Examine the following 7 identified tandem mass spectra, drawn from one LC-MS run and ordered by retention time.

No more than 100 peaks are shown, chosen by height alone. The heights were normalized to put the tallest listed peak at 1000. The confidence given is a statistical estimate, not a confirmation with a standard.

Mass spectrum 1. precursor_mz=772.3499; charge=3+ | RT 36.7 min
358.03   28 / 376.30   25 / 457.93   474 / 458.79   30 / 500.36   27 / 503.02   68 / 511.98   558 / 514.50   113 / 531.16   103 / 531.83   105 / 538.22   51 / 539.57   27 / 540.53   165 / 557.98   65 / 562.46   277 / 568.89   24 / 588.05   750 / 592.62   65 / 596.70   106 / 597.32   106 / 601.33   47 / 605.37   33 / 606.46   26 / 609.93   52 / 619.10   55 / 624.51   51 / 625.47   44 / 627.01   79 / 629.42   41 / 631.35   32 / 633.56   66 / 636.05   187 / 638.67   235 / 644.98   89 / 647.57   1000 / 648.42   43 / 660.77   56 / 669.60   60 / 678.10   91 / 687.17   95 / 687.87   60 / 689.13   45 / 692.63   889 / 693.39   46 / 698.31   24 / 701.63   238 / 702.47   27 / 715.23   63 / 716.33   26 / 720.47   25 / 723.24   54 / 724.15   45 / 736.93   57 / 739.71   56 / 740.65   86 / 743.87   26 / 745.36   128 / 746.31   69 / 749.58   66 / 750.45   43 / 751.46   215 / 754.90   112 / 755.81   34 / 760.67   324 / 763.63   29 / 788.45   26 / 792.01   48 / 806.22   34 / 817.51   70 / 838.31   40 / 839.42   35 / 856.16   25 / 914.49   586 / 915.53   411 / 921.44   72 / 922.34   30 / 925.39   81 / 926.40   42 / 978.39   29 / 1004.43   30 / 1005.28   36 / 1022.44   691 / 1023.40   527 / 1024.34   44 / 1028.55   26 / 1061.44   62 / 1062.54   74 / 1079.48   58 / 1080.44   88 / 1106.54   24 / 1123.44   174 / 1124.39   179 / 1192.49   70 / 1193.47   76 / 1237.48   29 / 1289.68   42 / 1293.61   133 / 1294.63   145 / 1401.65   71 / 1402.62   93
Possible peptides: {"(tmt)-SSEC(cam)LDGTLTPSDGQSM(ox)ER": "near certain"}
What each peak is: 376.30 [a2]; 511.98 [y9²⁺]; 538.22 [y4]; 540.53 [b8²⁺]; 562.46 [y10²⁺]; 588.05 [b9-H2O²⁺]; 596.70 [b9²⁺]; 647.57 [b10²⁺]; 723.24 [y6]; 838.31 [y7]; 921.44 [b6]; 922.34 [b6 isotope]; 925.39 [y8]; 926.40 [y8 isotope]; 978.39 [b7]; 1022.44 [y9]; 1023.40 [y9 isotope]; 1061.44 [b8-H2O]; 1079.48 [b8]; 1123.44 [y10]; 1192.49 [b9]; 1293.61 [b10]

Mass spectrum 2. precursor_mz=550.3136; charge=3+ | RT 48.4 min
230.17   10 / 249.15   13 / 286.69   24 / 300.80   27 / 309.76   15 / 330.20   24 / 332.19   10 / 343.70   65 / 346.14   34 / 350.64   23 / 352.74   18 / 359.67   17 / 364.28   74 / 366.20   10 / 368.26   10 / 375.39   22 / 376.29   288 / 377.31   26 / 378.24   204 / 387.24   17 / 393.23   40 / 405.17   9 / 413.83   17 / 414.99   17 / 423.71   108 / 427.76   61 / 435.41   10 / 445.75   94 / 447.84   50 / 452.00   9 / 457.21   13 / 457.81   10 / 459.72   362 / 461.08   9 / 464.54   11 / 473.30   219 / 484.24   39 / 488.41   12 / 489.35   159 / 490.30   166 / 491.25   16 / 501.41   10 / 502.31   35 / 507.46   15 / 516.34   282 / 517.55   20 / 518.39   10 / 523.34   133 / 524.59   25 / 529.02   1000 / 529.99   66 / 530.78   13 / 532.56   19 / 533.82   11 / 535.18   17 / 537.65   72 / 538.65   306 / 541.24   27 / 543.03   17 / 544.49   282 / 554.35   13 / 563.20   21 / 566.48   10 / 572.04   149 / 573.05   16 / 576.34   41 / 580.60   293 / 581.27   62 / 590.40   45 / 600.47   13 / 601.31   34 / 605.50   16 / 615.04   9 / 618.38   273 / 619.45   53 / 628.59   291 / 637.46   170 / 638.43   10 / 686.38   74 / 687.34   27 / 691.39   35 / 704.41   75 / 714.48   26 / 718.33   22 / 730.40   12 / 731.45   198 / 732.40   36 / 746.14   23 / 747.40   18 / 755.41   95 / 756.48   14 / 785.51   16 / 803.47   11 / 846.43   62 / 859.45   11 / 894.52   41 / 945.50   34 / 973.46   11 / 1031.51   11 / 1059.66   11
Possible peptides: {"(tmt)-M(ox)LQHYLQNK(tmt)": "near certain"}
What each peak is: 376.29 [y1]; 378.24 [b4²⁺]; 447.84 [y5²⁺]; 459.72 [b5²⁺]; 473.30 [y2-NH3]; 490.30 [y2 or b2]; 516.34 [y6²⁺ or b6²⁺]; 544.49 [parent-H2O³⁺]; 580.60 [y7²⁺ or b7²⁺]; 590.40 [a3]; 618.38 [y3 or b3]; 628.59 [b8-H2O²⁺ or y8-NH3²⁺]; 714.48 [y4-NH3]; 731.45 [y4]; 732.40 [y4 isotope]; 755.41 [b4]; 756.48 [b4 isotope]; 894.52 [y5]

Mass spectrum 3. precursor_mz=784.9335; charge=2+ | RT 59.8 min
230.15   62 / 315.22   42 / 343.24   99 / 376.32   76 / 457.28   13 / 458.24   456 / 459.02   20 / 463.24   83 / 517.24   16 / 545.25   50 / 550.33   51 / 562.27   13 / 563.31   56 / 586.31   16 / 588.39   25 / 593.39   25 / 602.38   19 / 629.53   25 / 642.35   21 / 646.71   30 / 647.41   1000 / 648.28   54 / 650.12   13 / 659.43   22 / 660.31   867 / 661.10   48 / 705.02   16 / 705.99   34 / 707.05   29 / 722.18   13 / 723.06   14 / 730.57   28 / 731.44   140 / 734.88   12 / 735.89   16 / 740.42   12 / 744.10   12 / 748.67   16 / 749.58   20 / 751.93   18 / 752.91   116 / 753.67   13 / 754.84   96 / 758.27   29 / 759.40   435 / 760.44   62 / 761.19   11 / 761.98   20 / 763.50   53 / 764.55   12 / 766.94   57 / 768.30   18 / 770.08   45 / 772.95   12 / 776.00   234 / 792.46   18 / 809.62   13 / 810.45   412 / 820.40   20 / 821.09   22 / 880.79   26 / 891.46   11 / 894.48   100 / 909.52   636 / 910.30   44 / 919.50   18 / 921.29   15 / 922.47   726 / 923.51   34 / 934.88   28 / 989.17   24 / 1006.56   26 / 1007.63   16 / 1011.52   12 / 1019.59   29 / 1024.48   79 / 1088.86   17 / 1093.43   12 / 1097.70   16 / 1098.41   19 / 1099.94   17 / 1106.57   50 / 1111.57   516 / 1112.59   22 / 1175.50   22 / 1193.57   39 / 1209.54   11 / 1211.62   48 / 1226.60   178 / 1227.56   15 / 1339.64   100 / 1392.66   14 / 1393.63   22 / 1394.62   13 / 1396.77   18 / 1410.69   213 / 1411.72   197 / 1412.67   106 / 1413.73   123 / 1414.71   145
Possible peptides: {"(tmt)-LDSDVYPSSK(tmt)": "near certain"}
What each peak is: 315.22 [a1]; 343.24 [b1]; 376.32 [y1]; 458.24 [b2]; 463.24 [y2]; 545.25 [b3]; 550.33 [y3]; 642.35 [b4-H2O]; 647.41 [y4]; 648.28 [y4 isotope]; 660.31 [b4]; 731.44 [a5]; 759.40 [b5]; 760.44 [b5 isotope]; 776.00 [parent-H2O²⁺]; 810.45 [y5]; 894.48 [a6]; 909.52 [y6]; 922.47 [b6]; 923.51 [b6 isotope]; 1006.56 [y7-H2O]; 1007.63 [y7-H2O isotope]; 1019.59 [b7]; 1024.48 [y7]; 1106.57 [b8]; 1111.57 [y8]; 1112.59 [y8 isotope]; 1175.50 [b9-H2O]; 1193.57 [b9]; 1226.60 [y9]; 1227.56 [y9 isotope]

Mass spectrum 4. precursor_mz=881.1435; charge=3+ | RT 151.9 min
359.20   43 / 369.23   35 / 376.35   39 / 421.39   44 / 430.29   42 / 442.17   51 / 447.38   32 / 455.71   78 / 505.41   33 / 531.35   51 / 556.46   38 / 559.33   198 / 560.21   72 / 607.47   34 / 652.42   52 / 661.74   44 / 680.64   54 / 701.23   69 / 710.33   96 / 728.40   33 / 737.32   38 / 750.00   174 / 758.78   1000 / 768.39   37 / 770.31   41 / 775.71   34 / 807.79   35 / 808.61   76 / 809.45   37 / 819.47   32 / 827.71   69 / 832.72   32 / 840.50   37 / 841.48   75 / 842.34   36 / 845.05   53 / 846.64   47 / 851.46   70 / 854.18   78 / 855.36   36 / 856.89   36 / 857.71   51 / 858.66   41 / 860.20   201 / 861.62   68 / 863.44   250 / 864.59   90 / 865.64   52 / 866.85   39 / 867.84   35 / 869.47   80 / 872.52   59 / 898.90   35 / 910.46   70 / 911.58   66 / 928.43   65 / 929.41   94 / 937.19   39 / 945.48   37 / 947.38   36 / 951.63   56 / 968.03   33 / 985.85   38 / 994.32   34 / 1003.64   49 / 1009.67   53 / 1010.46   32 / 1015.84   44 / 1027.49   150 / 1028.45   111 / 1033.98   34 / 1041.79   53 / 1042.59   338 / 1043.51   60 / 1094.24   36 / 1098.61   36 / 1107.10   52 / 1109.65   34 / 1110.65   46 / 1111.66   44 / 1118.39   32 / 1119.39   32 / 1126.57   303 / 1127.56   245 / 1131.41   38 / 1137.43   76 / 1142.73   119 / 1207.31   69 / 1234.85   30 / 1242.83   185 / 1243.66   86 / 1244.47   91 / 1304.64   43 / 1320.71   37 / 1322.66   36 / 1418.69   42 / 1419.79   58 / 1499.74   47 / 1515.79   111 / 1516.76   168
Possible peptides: {"(tmt)-EAEPNASVVPPPLPATWMRPPR": "near certain"}
What each peak is: 359.20 [b1]; 369.23 [y3]; 430.29 [b2]; 531.35 [a3]; 559.33 [b3]; 560.21 [b3 isotope]; 710.33 [y12²⁺]; 758.78 [y13²⁺]; 770.31 [b5]; 910.46 [b7-H2O]; 928.43 [b7]; 1027.49 [b8]; 1028.45 [b8 isotope]; 1126.57 [b9]; 1127.56 [b9 isotope]; 1320.71 [b11]; 1418.69 [y12]; 1515.79 [y13]

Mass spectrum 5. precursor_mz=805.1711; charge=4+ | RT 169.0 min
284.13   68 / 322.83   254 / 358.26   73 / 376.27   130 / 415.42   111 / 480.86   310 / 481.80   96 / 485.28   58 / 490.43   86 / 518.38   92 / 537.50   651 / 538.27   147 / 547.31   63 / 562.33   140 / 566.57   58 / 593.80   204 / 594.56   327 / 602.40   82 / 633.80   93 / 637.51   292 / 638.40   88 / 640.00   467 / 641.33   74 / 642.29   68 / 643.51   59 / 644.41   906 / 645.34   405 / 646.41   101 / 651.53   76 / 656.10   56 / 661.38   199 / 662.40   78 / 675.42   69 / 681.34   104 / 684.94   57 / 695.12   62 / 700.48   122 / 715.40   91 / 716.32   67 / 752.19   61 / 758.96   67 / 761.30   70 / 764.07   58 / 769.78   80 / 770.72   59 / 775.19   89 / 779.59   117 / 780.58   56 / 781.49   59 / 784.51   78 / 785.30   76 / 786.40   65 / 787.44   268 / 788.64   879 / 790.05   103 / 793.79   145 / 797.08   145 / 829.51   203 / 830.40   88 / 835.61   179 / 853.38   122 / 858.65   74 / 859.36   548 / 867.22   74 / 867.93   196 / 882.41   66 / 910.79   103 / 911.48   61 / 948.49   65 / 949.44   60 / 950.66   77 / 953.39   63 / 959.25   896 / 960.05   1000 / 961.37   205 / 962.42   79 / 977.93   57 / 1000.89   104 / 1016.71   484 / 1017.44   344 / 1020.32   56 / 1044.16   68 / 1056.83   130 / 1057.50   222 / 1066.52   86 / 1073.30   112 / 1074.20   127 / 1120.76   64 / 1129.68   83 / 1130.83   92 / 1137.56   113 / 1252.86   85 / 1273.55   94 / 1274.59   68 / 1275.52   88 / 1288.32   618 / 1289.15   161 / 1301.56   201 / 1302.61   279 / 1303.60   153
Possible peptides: {"(tmt)-ASC(cam)LPAMLLDPPPGSHVIDAC(cam)AAPGNK(tmt)": "near certain"}
What each peak is: 322.83 [y4²⁺]; 376.27 [y1]; 480.86 [b7²⁺]; 490.43 [y2]; 537.50 [b8²⁺]; 547.31 [y3]; 640.00 [y17³⁺]; 644.41 [y4]; 645.34 [y4 isotope]; 661.38 [b4]; 662.40 [b4 isotope]; 715.40 [y5]; 797.08 [b13²⁺ or y21³⁺]; 829.51 [b6]; 830.40 [b6 isotope]; 910.79 [y16²⁺]; 959.25 [y17²⁺]; 1016.71 [y18²⁺]; 1017.44 [y8]; 1073.30 [y19²⁺ or b8]; 1129.68 [y20²⁺]; 1301.56 [b10]

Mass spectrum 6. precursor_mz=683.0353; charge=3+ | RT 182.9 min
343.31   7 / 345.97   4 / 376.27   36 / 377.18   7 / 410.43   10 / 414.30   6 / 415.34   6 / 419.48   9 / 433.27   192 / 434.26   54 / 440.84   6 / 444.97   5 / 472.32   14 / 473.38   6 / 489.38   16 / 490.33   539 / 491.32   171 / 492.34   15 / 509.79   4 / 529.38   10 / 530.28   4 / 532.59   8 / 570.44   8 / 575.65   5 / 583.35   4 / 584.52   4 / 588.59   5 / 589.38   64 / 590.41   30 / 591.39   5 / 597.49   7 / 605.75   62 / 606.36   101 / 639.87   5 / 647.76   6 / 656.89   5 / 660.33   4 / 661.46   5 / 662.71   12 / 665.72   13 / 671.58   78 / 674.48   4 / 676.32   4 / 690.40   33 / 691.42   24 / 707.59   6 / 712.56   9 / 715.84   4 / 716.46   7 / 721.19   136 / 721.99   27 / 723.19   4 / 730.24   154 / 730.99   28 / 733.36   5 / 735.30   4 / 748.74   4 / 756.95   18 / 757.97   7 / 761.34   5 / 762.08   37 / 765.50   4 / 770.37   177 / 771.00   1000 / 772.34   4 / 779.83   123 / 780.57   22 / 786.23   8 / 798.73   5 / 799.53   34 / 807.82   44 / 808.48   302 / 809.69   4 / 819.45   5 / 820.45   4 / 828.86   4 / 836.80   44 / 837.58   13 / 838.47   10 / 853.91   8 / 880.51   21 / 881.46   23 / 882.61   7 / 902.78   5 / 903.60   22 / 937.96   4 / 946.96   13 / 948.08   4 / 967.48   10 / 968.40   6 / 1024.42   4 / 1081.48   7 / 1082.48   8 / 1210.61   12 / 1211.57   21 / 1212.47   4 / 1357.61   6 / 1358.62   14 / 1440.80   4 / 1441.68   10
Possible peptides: {"(tmt)-IADFGFSNEFTVGGK(tmt)": "near certain"}
What each peak is: 376.27 [y1]; 377.18 [y1 isotope]; 433.27 [y2]; 434.26 [y2 isotope]; 490.33 [y3]; 491.32 [y3 isotope]; 589.38 [y4]; 590.41 [y4 isotope]; 605.75 [b9²⁺]; 690.40 [y5]; 721.19 [b11-H2O²⁺]; 730.24 [b11²⁺]; 770.37 [b12-H2O²⁺]; 779.83 [b12²⁺]; 807.82 [b13²⁺]; 880.51 [b6]

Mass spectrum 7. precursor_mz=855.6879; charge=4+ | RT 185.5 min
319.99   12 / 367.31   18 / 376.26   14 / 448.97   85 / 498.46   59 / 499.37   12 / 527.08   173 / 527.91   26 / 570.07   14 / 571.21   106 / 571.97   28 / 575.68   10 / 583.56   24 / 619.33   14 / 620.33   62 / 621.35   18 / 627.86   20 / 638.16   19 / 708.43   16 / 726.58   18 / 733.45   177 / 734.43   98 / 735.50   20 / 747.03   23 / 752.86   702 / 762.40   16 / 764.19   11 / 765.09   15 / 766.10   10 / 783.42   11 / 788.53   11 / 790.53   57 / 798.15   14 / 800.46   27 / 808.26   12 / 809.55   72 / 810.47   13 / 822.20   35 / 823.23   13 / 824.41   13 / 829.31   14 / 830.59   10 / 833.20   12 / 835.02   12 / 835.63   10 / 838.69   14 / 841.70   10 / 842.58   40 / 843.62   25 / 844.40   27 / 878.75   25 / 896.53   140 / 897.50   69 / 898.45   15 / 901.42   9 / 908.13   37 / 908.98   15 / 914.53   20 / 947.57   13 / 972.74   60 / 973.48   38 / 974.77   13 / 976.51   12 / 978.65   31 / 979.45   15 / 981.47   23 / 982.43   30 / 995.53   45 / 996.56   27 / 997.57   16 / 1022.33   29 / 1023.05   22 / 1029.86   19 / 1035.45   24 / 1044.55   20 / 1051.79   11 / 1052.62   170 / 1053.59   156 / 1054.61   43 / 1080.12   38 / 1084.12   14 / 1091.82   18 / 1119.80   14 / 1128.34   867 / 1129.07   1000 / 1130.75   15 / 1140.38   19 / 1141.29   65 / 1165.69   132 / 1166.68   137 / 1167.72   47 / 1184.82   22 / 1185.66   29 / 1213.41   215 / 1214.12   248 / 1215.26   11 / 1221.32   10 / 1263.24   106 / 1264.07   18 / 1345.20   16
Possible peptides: {"(tmt)-YLNIYVGLPDVEESFNVTRPVSPHEC(cam)R": "near certain"}
What each peak is: 448.97 [b5²⁺]; 527.08 [b7²⁺]; 620.33 [b3]; 621.35 [b3 isotope]; 733.45 [b4]; 734.43 [b4 isotope]; 896.53 [b5]; 897.50 [b5 isotope]; 908.13 [y15²⁺]; 978.65 [b6-NH3]; 979.45 [b6-NH3 isotope]; 981.47 [y8]; 995.53 [b6]; 996.56 [b6 isotope]; 1052.62 [b7]; 1128.34 [y19²⁺]; 1165.69 [b8]; 1184.82 [y20²⁺]; 1213.41 [y21²⁺]

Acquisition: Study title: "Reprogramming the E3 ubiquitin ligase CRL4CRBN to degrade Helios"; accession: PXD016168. Sample origin: Homo sapiens. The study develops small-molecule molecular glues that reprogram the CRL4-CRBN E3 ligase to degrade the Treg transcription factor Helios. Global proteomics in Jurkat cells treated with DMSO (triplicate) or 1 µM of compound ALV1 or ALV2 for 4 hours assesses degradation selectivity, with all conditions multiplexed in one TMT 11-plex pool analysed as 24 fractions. Conditions of this sample: run type: fraction series; strain: Jurkat; material: cells; health: T-cell acute lymphoblastic leukemia cell line; time: 4 hours; tmt channels: vehicle (DMSO) x3, ALV1 1 µM, ALV2 1 µM; fraction: 2. Cleaved with trypsin. These are CID spectra acquired on Orbitrap Fusion Lumos. Fragment masses are of low resolution, good to about 0.5 m/z.